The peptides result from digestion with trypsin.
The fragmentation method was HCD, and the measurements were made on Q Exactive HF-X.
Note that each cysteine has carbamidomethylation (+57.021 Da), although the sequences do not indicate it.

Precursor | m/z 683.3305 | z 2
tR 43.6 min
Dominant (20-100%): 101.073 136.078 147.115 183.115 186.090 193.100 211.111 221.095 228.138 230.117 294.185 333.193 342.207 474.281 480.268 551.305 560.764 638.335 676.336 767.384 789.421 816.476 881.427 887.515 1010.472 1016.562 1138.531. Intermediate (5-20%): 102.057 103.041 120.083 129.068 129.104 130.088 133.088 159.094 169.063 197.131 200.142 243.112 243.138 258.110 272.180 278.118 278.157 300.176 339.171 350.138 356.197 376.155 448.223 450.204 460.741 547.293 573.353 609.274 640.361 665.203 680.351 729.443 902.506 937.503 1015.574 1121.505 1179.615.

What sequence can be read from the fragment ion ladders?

The neutral mass is 1364.646 Da for the 2+ precursor at m/z 683.3305.

y-ion series, C-terminus onward, starting at 19.018 (water plus a proton):
y1 147.115: +128.097 = K
y2 294.185: +147.070 = F
y3 480.268: +186.083 = W
y4 551.305: +71.037 = A
y5 680.351: +129.046 = E
y6 767.384: +87.033 = S
y7 881.427: +114.043 = N
y8 1010.472: +129.045 = E
y9 1138.531: +128.059 = Q
Difference between MH+ and the last y ion: 227.12 = a gap that may be A + R, or L/I + N, or Q + V (this step gives no order)

With a proton (1.007) as the starting point, the b ladder from the N-terminus reads:
b2 228.138: +227.131 = a gap that may be A + R, or L/I + N, or Q + V (this step gives no order)
b3 356.197: +128.059 = Q

So far the sequence reads [227.131 Da]QENSEAWFK, with masses in place of the unread parts.

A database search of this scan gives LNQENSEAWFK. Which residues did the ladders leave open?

227.131 = LN (calculated 227.127)
The whole peptide comes to 1364.636 Da, against 1364.646 measured.

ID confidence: 0.90
Explained peaks: y1 147.12, y2 294.19, y3 480.27, y4 551.31, y5 680.35, y6 767.38, y7 881.43, y8 1010.47, y9 1138.53, b2 228.14, b3 356.20, y1-H2O 129.10, y1-NH3 130.09, y9-NH3 1121.51, y9-H2O 2+ 560.76, b2-NH3 211.11, b3-NH3 339.17, a2 200.14, imm(Q) 101.07, imm(E) 102.06, imm(F) 120.08, imm(W) 159.09
Apparently also in the isolation window: GYEGAASGVVPVMK/2 at m/z 682.86, with b2 221.10, y2 278.16, b3 350.14, y4 474.28, y5 573.35, y7 729.44, y8 816.48, y9 887.52, y11 1015.57